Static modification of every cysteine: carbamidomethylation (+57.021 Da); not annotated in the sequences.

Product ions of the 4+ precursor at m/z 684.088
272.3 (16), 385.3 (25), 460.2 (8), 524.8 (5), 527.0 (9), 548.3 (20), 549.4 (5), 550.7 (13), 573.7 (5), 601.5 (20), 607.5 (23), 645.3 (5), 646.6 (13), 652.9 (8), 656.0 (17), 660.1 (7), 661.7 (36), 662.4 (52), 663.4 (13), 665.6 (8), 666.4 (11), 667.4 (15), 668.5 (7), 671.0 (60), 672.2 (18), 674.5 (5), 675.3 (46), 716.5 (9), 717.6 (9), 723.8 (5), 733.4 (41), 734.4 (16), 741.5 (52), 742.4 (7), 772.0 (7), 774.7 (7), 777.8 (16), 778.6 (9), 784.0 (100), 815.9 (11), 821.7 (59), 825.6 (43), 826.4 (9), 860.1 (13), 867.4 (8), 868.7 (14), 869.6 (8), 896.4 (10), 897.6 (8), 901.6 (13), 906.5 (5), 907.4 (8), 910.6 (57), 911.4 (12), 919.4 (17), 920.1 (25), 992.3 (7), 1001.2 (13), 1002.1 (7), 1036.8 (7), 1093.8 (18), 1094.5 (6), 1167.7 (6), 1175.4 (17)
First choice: DLGHDVVVRDPDYPASTYANYLPR (confident, 99%)
Calculated monoisotopic mass: 2732.3194 Da | Matched intensity: 55% | Bonds covered: 10 of 23 | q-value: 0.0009
Fragment ions:
* 272.3 = y2
* 385.3 = y3
* 527.0 = b14^3
* 548.3 = y4
* 549.4 = y4 13C
* 550.7 = b15^3
* 645.3 = y5-NH3
* 660.1 = b12^2
* 662.4 = y5
* 663.4 = y5 13C
* 716.5 = y6-NH3
* 733.4 = y6
* 734.4 = y6 13C
* 741.5 = b13^2
* 784.0 = b21^3
* 821.7 = b22^3
* 825.6 = b15^2
* 860.1 = b16-H2O^2
* 896.4 = y7
* 910.6 = b17-H2O^2
* 919.4 = b17^2
* 1001.2 = b18^2
* 1093.8 = b20^2
* 1175.4 = b21^2

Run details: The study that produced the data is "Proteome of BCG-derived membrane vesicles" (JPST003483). The sample material stems from Mycobacterium tuberculosis variant bovis BCG. The proteomes of membrane vesicles (extracellular vesicles) from Mycobacterium bovis BCG were compared between two culture conditions: static culture in Sauton's medium, used for vaccine production, and planktonic culture in Mueller-Hinton II broth. Two samples came from each condition. Sample conditions: strain: BCG; material: membrane vesicles; extract: SDS-PAGE in-gel tryptic digest. The digest was prepared with trypsin. Recorded on LTQ Orbitrap Velos Pro. Fragment masses are of low resolution, good to about 0.5 m/z.